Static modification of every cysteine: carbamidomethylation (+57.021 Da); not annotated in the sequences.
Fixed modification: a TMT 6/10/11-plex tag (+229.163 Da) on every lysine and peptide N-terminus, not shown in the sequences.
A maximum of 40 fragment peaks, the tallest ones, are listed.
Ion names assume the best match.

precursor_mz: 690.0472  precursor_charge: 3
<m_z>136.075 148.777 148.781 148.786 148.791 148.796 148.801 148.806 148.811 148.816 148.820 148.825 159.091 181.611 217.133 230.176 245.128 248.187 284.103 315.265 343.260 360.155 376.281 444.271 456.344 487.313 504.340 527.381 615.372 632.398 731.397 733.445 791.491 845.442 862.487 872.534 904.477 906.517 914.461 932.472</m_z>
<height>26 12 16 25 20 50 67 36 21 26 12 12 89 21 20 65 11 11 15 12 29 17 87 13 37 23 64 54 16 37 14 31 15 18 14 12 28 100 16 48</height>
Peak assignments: b6 906.517; imm. W 159.091; y1 376.281; y2 504.340; b3 527.381; b2 456.344; y3 632.398; y4 733.445; b1 343.260; imm. Y 136.075; y2-NH3 487.313; y3-NH3 615.372; b5 791.491; y5 862.487; a1 315.265
Match: LIAYTDWNETQQK (firm, 99%)
PTMs: only the fixed ones
Precursor mass error: +7.5 ppm
Matched intensity: 51%
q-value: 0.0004
From protein: Glycerophosphodiester phosphodiesterase, periplasmic (glpQ, P09394)
Position in protein: 235-247
Organism: Escherichia coli
Observed mass: 2067.120 Da
Specificity: one end was not made by the enzyme
Order taken from the database: Y4-T5, W7-N8

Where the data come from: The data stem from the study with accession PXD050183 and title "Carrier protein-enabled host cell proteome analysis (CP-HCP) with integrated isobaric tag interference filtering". This sample is of Escherichia coli origin. Recorded for this sample: strain: DH5-alpha; material: cell lysate digest; medium: LB broth. Digest: trypsin. Spectra from Orbitrap Fusion, fragmentation method HCD.